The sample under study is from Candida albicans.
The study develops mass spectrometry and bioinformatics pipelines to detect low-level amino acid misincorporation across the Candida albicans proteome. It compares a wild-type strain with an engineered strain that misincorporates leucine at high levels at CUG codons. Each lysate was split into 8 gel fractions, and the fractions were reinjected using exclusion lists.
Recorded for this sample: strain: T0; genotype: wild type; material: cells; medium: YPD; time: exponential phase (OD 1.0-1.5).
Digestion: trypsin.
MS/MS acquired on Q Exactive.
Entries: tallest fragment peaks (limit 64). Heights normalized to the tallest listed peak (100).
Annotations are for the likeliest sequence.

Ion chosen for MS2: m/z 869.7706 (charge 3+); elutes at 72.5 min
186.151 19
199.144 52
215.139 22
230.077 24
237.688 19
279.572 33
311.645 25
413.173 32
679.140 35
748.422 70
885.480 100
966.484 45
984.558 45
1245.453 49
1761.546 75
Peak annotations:
b2 199.144
internal IT 215.139
internal ND 230.077
y7 748.422
y8 885.480
y18++ 966.484
Shortlist: {"VVNDTFGIEEGLM(ox)TTVHSITATQK": "possible, 60%"}
Observed mass: 2606.290 Da